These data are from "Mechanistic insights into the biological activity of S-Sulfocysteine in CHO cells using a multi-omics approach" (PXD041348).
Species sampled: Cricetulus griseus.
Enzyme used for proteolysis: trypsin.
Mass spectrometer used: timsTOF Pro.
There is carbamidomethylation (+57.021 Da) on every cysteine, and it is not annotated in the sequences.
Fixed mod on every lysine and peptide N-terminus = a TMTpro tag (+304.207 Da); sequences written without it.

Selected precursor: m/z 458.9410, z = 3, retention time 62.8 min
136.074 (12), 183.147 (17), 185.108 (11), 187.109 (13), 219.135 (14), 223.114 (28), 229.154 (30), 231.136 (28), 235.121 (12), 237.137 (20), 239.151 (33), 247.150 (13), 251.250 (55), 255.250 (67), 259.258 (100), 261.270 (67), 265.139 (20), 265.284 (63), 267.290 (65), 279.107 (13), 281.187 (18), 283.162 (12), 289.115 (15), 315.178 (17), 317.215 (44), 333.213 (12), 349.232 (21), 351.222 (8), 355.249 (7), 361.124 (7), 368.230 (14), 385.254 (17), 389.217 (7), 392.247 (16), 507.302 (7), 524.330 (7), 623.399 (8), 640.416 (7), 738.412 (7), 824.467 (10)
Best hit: SVEDVRPLR
Probability correct: 0.90
PTMs: only the fixed ones | Explained intensity: 8% | Bond coverage: 3 of 8 | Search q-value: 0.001 | Measured neutral mass: 1373.801 Da | Order not fixed by the main ion series: V2-D4, V5-R6, P7-R9
Annotation:
m/z 385.254: y3
m/z 392.247: b1
m/z 368.230: y3-NH3
m/z 623.399: y5-NH3
m/z 738.412: y6-NH3
m/z 640.416: y5
m/z 524.330: y4-NH3